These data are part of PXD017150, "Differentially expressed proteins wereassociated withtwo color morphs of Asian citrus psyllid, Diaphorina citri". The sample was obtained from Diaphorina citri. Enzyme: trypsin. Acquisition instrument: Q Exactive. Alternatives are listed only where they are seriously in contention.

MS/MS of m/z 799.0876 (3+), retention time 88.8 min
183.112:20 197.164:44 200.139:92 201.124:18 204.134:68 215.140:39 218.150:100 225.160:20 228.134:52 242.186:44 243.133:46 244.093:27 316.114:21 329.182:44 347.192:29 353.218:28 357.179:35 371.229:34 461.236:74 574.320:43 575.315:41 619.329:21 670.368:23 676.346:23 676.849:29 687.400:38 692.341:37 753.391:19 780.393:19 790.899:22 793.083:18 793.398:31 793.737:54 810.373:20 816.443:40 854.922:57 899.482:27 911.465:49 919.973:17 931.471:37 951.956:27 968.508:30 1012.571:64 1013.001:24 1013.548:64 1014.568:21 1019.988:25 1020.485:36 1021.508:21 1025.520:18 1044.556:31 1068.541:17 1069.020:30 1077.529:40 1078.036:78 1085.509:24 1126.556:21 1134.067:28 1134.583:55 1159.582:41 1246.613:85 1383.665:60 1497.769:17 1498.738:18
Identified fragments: y2 +AK (218.150) | y3 +E (347.192) | y4 +N (461.236) | y5 +L (574.320) | y6 +L (687.400) | y7 +E (816.443) | y8 +D (931.471) | y9 +L (1044.556) | y10 +D (1159.582) | y11 +S (1246.613) | y12 +H (1383.665) | y12 2+ (692.341) | y16 2+ (919.973) | y18 2+ +GE (1013.001) | y19 2+ +E (1077.529) | y20 2+ +L (1134.067) | b2 +KL (242.186) | b3 +E (371.229) | b8 (899.482) | b9 +L (1012.571) | b10 2+ +H (575.315) | b12 2+ +SD (676.346) | b15 2+ +LDE (854.922) | b16 2+ +L (911.465) | y2-H2O (200.139) | y2-NH3 (201.124) | y3-H2O (329.182) | y14-NH3 2+ (790.899) | y19-NH3 2+ (1069.020) | b2-NH3 (225.160) | b3-H2O (353.218) | prec-H2O 3+ (793.083) | prec-NH3 3+ (793.398) | int(TL) (215.140) | int(LN) (228.134) | int(LE) (243.133) | int(NE) (244.093) | int(EGE) (316.114) | int(LNE) (357.179) | b12 2+ M+1 (676.849) | prec-NH3 3+ M+1 (793.737) | y19 2+ M+1 (1078.036)
Best hit: KLEGELQTLHSDLDELLNEAK
Confidence in the match: almost certain, 99%
Other contenders: none found
PTMs: none | Elemental formula: C103H171N27O38 | Protein match: Myosin heavy chain, muscle-like (LOC103512418, A0A3Q0IZQ4) | Location: 996-1016 | Species: Diaphorina citri